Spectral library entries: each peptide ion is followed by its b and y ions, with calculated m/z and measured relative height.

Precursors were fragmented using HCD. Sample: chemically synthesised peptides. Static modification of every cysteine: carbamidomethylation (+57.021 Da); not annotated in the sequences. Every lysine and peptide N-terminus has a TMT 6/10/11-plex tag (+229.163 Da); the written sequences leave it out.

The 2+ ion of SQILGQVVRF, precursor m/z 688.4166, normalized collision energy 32
166.086 50 y_1
317.202 350 b_1
322.187 100 y_2
421.256 50 y_3
445.261 480 b_2
520.324 70 y_4
558.345 659 b_3
605.877 829 b_9^2
648.383 50 y_5
671.429 679 b_4
705.404 470 y_6
728.450 280 b_5
818.488 500 y_7
856.509 999 b_6
931.572 320 y_8
955.577 699 b_7
1054.646 300 b_8
1059.631 350 y_9

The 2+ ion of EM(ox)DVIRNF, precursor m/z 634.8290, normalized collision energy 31
166.086 133 y_1
280.129 67 y_2
359.213 133 b_1
495.268 266 b_6^2
552.289 133 b_7^2
621.275 533 b_3
648.383 999 y_5
720.344 266 b_4
763.410 133 y_6
833.428 200 b_5
910.445 133 y_7

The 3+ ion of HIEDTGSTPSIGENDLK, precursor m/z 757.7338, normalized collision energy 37
240.660 20 b_2^2
305.182 80 b_3^2
359.718 10 y_4^2
362.695 250 b_4^2
367.229 519 b_1
376.276 999 y_1
413.219 170 b_5^2
441.730 250 b_6^2
480.313 390 b_2
485.246 90 b_7^2
489.360 939 y_2
509.293 10 y_7^2
535.769 30 b_8^2
601.335 130 y_9^2
604.387 360 y_3
609.356 300 b_3
718.430 440 y_4
724.383 509 b_4
825.430 170 b_5
847.472 190 y_5
882.452 380 b_6
904.494 899 y_6
969.484 290 b_7
1017.578 140 y_7
1070.532 260 b_8
1104.610 120 y_8
1201.663 200 y_9
1254.616 40 b_10

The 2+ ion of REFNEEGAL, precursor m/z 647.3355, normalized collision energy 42
132.102 549 y_1
203.139 210 y_2
386.271 140 b_1
388.716 330 b_4^2
453.238 689 b_5^2
515.314 60 b_2
517.759 899 b_6^2
546.270 999 b_7^2
581.788 150 b_8^2
662.382 80 b_3
776.425 170 b_4
905.468 170 b_5
1034.510 150 b_6
1091.532 200 b_7
1162.569 20 b_8

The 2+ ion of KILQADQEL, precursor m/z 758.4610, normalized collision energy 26
132.102 30 y_1
261.145 20 y_2
389.203 30 y_3
471.331 190 b_4^2
506.850 120 b_5^2
564.363 999 b_6^2
587.428 70 b_1
628.392 430 b_7^2
692.914 639 b_8^2
700.512 50 b_2
703.326 20 y_6
813.596 60 b_3
941.655 50 b_4
1012.692 20 b_5
1127.719 50 b_6
1255.777 10 b_7

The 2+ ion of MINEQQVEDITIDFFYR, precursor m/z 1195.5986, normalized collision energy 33
175.119 200 y_1
338.182 50 y_2
361.211 624 b_1
474.295 325 b_2
485.251 75 y_3
588.338 250 b_3
632.319 999 y_4
717.380 325 b_4
747.346 150 y_5
845.439 275 b_5
860.430 50 y_6
961.478 150 y_7
973.497 325 b_6
1072.566 200 b_7
1074.562 524 y_8
1189.589 150 y_9
1201.608 125 b_8
1316.635 400 b_9
1318.631 225 y_10
1417.700 150 y_11
1429.719 100 b_10
1530.767 50 b_11
1545.758 100 y_12
1673.817 100 y_13
1758.878 125 b_13
1802.859 50 y_14
1916.902 100 y_15

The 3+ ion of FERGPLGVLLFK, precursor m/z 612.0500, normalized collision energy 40
331.695 180 b_3^2
360.206 60 b_4^2
376.276 589 y_1
377.239 80 b_1
408.732 30 b_5^2
465.274 60 b_6^2
493.785 320 b_7^2
506.281 130 b_2
523.344 999 y_2
543.319 410 b_8^2
599.861 509 b_9^2
636.428 639 y_3
656.403 270 b_10^2
662.382 60 b_3
664.934 70 y_10^2
719.404 20 b_4
729.456 30 y_11^2
729.937 80 b_11^2
749.512 380 y_4
816.457 10 b_5
848.581 60 y_5
905.602 130 y_6
929.541 30 b_6
986.562 130 b_7
1018.686 20 y_7
1085.630 130 b_8
1115.739 40 y_8
1172.760 80 y_9
1198.715 130 b_9
1311.799 70 b_10
1458.867 20 b_11

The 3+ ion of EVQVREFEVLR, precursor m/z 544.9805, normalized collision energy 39
175.119 679 y_1
288.203 60 y_2
359.213 190 b_1
387.271 220 y_3
421.258 130 b_5^2
458.281 280 b_2
474.767 20 y_7^2
485.780 70 b_6^2
516.314 130 y_4
524.301 40 y_8^2
559.314 140 b_7^2
586.340 350 b_3
588.330 40 y_9^2
623.835 999 b_8^2
637.864 190 y_10^2
663.382 200 y_5
673.369 380 b_9^2
685.408 90 b_4
729.911 170 b_10^2
792.425 180 y_6
1246.663 20 b_8

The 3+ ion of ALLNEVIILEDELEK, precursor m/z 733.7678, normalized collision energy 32
301.207 20 b_1
376.276 679 y_1
414.291 50 b_2
505.318 959 y_2
527.375 90 b_3
552.803 10 y_7^2
618.402 470 y_3
641.418 110 b_4
747.445 240 y_4
770.461 649 b_5
862.472 460 y_5
869.529 999 b_6
982.613 839 b_7
991.515 450 y_6
1095.698 330 b_8
1104.599 240 y_7
1208.782 50 b_9
1217.683 100 y_8
1330.767 40 y_9
1337.824 20 b_10

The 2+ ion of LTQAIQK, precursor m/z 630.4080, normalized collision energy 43
343.254 819 b_1
376.276 879 y_1
444.302 480 b_2
504.334 699 y_2
572.361 779 b_3
617.418 380 y_3
643.398 999 b_4
688.456 350 y_4
756.482 320 b_5
816.514 100 y_5
884.540 200 b_6
917.562 320 y_6

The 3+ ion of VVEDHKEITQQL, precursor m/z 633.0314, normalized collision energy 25
132.102 40 y_1
260.160 539 y_2
329.239 40 b_1
388.219 120 y_3
405.221 100 b_5^2
428.307 20 b_2
489.267 220 y_4
557.350 140 b_3
583.850 420 b_6^2
602.351 40 y_5
613.359 120 y_8^2
648.372 519 b_7^2
670.872 80 y_9^2
672.377 260 b_4
704.914 999 b_8^2
731.393 20 y_6
755.438 500 b_9^2
809.435 20 b_5
819.467 539 b_10^2
883.496 60 b_11^2
1088.651 40 y_7

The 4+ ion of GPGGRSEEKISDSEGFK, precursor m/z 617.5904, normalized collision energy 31
327.698 87 b_5^2
376.276 87 y_1
435.735 43 b_7^2
490.621 22 b_10^3
500.256 43 b_8^2
519.631 22 b_11^3
523.344 22 y_2
557.974 999 b_12^3
580.366 109 y_3
586.984 43 b_13^3
629.999 87 b_14^3
649.006 22 b_15^3
796.440 130 y_5
907.483 22 y_12^2

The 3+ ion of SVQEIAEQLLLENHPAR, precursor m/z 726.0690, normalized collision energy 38
175.119 100 y_1
240.638 20 y_4^2
246.156 20 y_2
297.659 20 y_5^2
317.202 40 b_1
343.209 330 y_3
362.180 10 y_6^2
416.271 140 b_2
418.722 50 y_7^2
475.264 40 y_8^2
480.268 130 y_4
531.806 10 y_9^2
544.329 240 b_3
594.311 230 y_5
673.372 999 b_4
723.353 320 y_6
786.456 480 b_5
836.437 470 y_7
857.493 360 b_6
949.521 410 y_8
986.536 230 b_7
1062.605 170 y_9
1114.594 170 b_8
1190.664 70 y_10
1227.678 50 b_9
1319.707 40 y_11
1340.762 10 b_10
1390.744 30 y_12

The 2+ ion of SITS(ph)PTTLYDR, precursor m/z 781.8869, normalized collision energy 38
175.119 999 y_1
290.146 70 y_2
317.202 629 b_1
430.286 370 b_2
453.209 90 y_3
531.334 120 b_3
566.293 100 y_4
667.341 80 y_5
865.441 569 y_7